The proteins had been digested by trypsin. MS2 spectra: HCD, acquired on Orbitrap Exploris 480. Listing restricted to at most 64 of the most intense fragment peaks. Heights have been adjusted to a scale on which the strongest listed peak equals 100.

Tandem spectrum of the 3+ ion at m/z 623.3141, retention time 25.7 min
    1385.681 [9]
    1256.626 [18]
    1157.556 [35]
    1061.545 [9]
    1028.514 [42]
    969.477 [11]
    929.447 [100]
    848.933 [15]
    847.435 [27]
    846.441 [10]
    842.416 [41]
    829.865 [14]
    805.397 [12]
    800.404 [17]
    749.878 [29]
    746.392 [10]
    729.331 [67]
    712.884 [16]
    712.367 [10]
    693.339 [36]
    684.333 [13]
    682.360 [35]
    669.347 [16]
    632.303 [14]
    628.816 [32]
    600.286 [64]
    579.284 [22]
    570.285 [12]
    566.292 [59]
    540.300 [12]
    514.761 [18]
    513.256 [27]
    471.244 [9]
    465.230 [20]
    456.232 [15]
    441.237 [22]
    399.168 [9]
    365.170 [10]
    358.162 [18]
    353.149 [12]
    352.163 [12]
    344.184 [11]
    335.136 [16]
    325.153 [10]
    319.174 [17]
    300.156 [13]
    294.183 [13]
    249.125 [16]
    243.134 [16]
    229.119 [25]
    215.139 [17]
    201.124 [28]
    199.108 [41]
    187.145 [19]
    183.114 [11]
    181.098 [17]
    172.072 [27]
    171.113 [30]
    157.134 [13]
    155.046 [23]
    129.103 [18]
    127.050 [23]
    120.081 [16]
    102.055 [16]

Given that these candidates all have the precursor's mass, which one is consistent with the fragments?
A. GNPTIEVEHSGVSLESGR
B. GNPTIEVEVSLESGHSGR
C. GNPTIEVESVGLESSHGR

Option B, GNPTIEVEVSLESGHSGR. b and y ions matched to peaks: 13 for A, 21 for B and 15 for C.

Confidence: high
Peak labels: 319.17 y3; 456.23 y4; 513.26 y5; 600.29 y6; 729.33 y7; 365.17 y7(2+); 842.42 y8; 929.45 y9; 465.23 y9(2+); 1028.51 y10; 514.76 y10(2+); 1157.56 y11; 579.28 y11(2+); 1256.63 y12; 628.82 y12(2+); 1385.68 y13; 693.34 y13(2+); 749.88 y14(2+); 800.40 y15(2+); 848.93 y16(2+); 566.29 y16(3+); 172.07 b2; 570.29 y11-18(2+); 684.33 y13-18(2+); 155.05 b2-17; 352.16 b4-18; 353.15 b4-17; 171.11 int PT-28; 181.10 int PT-18; 183.11 int SL-18; 187.15 int TI-28; 199.11 int PT; 201.12 int SL; 215.14 int TI; 229.12 int EV; 243.13 int IE; 344.18 int TIE; 358.16 int EVE; 441.24 int PTIE; 471.24 int IEVE; 669.35 int PTIEVE; 102.06 imm. E